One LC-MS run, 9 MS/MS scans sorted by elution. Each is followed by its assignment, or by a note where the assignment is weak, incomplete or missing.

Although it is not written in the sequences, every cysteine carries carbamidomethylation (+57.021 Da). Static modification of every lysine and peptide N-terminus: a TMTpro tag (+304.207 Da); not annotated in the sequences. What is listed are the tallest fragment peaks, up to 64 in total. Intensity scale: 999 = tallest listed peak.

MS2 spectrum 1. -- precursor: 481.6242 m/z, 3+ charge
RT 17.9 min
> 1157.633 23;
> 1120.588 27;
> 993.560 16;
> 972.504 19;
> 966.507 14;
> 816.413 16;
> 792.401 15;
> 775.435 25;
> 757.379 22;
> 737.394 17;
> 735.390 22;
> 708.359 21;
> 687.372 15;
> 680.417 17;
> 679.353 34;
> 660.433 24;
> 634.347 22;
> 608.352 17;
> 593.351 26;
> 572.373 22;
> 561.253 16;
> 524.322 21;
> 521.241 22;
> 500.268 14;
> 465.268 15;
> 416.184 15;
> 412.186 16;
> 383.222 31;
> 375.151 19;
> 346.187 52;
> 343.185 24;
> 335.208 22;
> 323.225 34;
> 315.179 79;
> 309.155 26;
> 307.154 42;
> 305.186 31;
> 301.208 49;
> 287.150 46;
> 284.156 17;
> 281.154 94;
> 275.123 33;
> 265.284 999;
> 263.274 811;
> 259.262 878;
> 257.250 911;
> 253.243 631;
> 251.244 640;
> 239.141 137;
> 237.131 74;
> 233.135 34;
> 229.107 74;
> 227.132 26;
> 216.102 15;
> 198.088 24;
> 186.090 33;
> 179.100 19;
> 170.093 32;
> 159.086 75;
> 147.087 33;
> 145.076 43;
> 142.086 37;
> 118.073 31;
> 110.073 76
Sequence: unidentified
Observed mass: 1441.851 Da

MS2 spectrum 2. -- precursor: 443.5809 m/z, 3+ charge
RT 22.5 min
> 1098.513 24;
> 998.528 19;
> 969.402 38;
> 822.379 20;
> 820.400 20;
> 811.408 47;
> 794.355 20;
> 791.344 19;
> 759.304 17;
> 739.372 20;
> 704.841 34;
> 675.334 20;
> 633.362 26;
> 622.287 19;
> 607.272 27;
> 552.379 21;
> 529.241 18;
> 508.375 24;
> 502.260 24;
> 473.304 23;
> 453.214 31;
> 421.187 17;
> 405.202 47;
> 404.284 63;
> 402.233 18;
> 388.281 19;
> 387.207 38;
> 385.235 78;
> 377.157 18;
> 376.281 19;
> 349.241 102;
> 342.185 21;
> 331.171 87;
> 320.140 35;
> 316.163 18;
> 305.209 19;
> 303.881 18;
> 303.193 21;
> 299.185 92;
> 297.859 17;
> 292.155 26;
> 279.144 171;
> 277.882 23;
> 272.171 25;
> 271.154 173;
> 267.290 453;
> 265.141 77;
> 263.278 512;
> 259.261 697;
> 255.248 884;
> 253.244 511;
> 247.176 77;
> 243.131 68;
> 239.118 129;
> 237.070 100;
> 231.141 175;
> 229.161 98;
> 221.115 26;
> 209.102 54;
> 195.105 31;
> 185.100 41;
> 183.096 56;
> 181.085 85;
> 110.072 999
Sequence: unidentified
Observed mass: 1327.721 Da

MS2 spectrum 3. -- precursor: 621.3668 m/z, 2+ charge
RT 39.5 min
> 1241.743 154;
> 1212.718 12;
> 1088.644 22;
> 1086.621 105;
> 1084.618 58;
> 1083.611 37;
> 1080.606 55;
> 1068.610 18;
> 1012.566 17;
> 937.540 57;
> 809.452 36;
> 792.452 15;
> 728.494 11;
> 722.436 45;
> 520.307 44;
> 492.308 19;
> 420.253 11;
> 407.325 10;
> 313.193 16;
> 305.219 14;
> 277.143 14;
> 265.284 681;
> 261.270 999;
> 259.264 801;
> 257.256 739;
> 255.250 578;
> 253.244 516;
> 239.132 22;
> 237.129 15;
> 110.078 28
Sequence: no confident match
Observed mass: 1240.719 Da

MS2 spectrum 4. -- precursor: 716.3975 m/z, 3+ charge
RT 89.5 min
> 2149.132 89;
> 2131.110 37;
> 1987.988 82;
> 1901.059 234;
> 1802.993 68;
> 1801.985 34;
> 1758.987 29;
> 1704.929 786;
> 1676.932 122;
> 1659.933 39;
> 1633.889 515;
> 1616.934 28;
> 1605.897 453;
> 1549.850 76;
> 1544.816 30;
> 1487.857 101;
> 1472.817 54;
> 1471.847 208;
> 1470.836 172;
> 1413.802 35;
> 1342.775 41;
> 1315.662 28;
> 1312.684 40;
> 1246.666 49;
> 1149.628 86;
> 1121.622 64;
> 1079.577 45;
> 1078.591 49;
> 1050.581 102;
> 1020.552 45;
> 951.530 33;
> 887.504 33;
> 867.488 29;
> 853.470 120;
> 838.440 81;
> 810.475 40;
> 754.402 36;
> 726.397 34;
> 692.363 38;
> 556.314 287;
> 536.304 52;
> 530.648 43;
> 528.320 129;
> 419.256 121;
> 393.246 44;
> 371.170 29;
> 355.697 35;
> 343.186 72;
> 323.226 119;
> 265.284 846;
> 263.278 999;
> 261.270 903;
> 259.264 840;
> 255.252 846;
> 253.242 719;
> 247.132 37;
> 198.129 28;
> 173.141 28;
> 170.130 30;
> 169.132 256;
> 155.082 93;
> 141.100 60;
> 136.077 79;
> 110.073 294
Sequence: no reliable match
Observed mass: 2146.171 Da

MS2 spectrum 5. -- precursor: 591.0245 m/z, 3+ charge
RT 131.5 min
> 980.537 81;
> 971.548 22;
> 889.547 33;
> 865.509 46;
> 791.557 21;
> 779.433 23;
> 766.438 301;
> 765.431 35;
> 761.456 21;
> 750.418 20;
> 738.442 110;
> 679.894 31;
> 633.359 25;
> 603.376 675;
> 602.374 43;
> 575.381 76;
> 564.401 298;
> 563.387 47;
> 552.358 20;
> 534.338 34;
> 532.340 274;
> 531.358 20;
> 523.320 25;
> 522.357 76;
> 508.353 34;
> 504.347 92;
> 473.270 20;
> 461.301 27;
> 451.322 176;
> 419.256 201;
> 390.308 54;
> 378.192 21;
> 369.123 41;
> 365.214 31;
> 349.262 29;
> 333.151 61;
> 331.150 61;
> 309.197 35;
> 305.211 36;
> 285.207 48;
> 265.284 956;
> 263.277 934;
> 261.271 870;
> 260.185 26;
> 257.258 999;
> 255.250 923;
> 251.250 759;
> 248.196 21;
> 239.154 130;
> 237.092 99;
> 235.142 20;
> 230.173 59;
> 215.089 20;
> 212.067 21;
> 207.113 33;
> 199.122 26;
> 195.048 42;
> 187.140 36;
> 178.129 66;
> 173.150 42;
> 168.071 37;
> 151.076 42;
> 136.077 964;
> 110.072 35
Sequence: NLAYVDNILK
Assignment confidence: 95%
Molecular formula: C69[13C]14H137N15[15N]4O22; Calculated monoisotopic mass: 1770.0537 Da; Bonds covered: 8 of 9; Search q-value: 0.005; Observed mass: 1770.052 Da
Interpreted peaks:
y1: 451.322
y2: 564.401
b1: 419.256
b2: 532.340
b3: 603.376
b4: 766.438
b5: 865.509
b6: 980.537
a2: 504.347
a3: 575.381
a4: 738.442
Y immonium: 136.077
whole tag: 305.211

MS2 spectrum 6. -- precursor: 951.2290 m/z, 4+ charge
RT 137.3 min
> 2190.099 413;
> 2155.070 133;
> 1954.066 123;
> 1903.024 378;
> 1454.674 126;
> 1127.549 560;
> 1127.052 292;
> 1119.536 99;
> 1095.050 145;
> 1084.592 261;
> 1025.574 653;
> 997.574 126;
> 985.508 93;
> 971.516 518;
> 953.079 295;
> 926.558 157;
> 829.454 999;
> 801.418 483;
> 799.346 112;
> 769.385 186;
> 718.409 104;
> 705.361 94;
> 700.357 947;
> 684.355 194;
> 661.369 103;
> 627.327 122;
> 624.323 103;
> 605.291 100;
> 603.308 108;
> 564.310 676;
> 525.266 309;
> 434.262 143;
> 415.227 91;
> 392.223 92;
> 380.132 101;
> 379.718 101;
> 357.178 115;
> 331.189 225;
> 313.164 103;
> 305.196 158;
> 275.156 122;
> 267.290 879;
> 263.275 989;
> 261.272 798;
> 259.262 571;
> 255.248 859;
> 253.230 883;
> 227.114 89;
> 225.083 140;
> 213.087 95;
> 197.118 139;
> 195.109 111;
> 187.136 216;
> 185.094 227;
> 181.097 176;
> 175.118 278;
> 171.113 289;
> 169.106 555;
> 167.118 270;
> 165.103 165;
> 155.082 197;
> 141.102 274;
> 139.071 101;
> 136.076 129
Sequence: GAMPPAPVPTGTPAPPGPATMM(+15.99)PDGTLGLTPPTTER
Assignment confidence: 50%
Also possible: GAMPPAPVPTGTPAPPGPATM(+15.99)MPDGTLGLTPPTTER (prob. 40%)
Localization is not certain.
Observed mass: 3800.887 Da
Interpreted peaks (top candidate):
y1: 175.118
y5: 603.308
y6: 700.357
y7: 801.418
y9: 971.516
y10: 1084.592
y22 2+: 1127.052
b3: 564.310
b4: 661.369
b6: 829.454
b8: 1025.574
y22-CH4SO 2+: 1095.050
a8: 997.574
internal PTGT: 357.178
internal TMM(+15.99): 380.132
internal PTGTPA: 525.266
y22 2+ isotope: 1127.549

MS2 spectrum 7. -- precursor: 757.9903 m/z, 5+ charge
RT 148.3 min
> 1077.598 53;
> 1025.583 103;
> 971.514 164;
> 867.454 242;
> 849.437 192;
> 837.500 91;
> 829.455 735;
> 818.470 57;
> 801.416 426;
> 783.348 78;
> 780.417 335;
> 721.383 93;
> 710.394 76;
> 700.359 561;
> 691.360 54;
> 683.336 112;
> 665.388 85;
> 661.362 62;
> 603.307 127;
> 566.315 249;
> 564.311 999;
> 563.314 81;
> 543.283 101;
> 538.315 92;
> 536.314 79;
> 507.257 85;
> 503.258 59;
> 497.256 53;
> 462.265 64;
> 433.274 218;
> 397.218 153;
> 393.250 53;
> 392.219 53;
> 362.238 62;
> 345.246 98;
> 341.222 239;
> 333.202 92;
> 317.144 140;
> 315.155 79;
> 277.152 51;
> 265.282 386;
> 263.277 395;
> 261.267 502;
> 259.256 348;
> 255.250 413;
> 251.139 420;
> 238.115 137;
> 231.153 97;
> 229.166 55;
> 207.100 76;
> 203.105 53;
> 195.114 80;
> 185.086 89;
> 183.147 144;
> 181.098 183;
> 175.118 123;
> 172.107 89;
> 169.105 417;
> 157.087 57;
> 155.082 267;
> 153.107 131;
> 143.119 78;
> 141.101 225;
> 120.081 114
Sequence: GAMPPAPVPTGTPAPPGPATMMPDGTLGLTPPTTER
Assignment confidence: 90%
Molecular formula: C160[13C]7H270N40[15N]2O51S3; Calculated monoisotopic mass: 3784.9163 Da; Bonds covered: 12 of 35; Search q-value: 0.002; Observed mass: 3784.915 Da
Interpreted peaks:
y1: 175.118
y3 2+: 203.105
y5: 603.307
y6: 700.359
y7: 801.416
y9: 971.514
b1: 362.238
b2: 433.274
b3: 564.311
b4: 661.362
b6: 829.455
b8: 1025.583
y6-NH3: 683.336
a3: 536.314
internal PAPVPT: 563.314

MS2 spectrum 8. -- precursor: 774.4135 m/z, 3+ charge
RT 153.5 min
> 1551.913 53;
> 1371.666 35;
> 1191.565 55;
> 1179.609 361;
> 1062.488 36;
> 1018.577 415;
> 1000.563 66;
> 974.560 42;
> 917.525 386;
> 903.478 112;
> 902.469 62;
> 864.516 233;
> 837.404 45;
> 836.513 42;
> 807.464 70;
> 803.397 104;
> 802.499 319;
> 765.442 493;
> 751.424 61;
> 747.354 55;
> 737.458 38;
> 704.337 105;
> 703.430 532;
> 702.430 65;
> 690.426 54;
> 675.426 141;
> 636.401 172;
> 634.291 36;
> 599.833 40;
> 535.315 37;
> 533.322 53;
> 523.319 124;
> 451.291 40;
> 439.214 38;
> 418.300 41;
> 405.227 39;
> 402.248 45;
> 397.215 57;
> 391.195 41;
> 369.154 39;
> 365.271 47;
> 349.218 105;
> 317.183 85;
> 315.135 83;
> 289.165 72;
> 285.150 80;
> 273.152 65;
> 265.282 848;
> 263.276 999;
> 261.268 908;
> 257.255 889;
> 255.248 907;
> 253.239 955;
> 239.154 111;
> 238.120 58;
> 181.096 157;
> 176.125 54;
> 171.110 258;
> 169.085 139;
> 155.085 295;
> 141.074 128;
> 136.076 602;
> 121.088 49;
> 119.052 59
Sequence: FALEVPGLQCVVANDASAR
Assignment confidence: 90%
Molecular formula: C95[13C]7H166N26[15N]2O31S; Calculated monoisotopic mass: 2320.2170 Da; Bonds covered: 9 of 18; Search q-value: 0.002; Observed mass: 2320.219 Da
Interpreted peaks:
y7: 704.337
y8: 803.397
y9: 902.469
y10: 1062.488
b2: 523.319
b3: 636.401
b4: 765.442
b5: 864.516
b7: 1018.577
b7-H2O: 1000.563
a5: 836.513

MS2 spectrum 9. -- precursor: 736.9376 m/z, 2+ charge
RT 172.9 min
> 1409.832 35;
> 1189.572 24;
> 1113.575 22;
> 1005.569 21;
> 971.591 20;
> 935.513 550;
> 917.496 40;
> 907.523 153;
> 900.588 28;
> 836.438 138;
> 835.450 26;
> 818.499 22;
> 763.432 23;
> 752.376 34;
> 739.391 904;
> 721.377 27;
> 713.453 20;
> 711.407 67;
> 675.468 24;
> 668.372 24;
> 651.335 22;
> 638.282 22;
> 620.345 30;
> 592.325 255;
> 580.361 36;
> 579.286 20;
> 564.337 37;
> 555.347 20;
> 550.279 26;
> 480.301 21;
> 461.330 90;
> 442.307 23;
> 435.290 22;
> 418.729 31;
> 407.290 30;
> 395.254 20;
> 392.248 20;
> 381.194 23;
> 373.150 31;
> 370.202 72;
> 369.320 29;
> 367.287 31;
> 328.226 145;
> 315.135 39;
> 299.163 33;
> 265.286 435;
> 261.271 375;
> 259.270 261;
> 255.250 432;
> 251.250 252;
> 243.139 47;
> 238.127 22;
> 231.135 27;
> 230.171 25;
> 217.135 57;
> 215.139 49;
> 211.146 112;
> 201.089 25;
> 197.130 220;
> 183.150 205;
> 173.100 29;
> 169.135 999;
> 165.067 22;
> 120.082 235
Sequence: no peptide assigned
Observed mass: 1471.861 Da

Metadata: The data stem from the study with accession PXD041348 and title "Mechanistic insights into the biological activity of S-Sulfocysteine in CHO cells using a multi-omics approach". The sample was taken from Cricetulus griseus. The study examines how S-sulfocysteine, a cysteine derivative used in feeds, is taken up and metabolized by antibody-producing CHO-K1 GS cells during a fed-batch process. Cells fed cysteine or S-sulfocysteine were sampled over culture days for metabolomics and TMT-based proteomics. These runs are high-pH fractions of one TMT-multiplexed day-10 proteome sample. Recorded for this sample: run type: fraction series; strain: CHO-K1 GS; material: cells; extract: tryptic peptides, high pH reversed-phase fraction; fraction: fraction 3. The digest was prepared with trypsin. Measured on timsTOF Pro.